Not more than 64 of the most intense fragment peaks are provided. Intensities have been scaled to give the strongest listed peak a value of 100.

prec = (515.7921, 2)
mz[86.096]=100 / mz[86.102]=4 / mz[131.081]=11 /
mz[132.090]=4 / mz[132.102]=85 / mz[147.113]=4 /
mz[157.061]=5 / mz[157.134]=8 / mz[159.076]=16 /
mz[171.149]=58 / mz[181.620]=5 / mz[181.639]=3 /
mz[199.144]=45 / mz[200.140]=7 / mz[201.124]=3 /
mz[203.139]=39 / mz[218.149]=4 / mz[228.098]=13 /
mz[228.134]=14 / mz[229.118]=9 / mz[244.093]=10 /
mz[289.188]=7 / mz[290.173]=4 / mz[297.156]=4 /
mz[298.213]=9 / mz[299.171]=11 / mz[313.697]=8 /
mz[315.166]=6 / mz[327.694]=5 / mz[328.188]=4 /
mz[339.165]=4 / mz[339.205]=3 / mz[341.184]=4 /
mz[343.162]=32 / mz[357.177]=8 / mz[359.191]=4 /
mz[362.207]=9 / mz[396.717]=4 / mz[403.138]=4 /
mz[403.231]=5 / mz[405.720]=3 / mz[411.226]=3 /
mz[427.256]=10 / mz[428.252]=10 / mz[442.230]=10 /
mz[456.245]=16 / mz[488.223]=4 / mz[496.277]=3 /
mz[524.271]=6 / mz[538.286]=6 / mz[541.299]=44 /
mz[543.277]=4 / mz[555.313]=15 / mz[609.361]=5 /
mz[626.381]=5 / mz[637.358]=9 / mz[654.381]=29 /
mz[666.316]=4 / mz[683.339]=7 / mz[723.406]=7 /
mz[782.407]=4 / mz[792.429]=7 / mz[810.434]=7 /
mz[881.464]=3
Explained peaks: 86.096: immonium L/I; 132.102: y(1); 171.149: a(2); 199.144: b(2); 541.299: b(5); 203.139: y(2); 343.162: internal VEN; 654.381: b(6); 159.076: internal SA; 456.245: internal VENI; 228.134: internal NI; 131.081: internal SA-CO; 244.093: internal EN; 442.230: internal VVEN; 427.256: b(4); 229.118: internal VE; 637.358: b(6)-NH3; 298.213: b(3); 357.177: internal ENI; 200.140: internal NI-CO; 723.406: b(7)-H2O; 810.434: b(8)-H2O; 315.166: internal NIS; 524.271: b(5)-NH3; 297.156: internal NIS-H2O; 339.165: internal ENI-H2O; 328.188: internal VVE; 290.173: y(3); 359.191: y(4)-H2O; 201.124: internal IS
Assignment: VVVENISSAL
Reliability: 99%
Modifications: none
Molecular formula: C45H79N11O16
Intensity explained: 76%
Bond coverage: 8 of 9
Neutral mass: 1029.570 Da
Cleavage: one end was not made by the enzyme
Residues whose order the peaks leave open: none

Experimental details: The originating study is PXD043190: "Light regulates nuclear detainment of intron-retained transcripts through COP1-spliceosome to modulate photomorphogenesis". The sample comes from Arabidopsis thaliana. Sample conditions: genotype: DCS1 overexpression (YFP tag); treatment: immunoprecipitation bait DCS1 (YFP tag). The proteins underwent trypsin digestion. The spectra come from Orbitrap Fusion, and fragmentation was by HCD.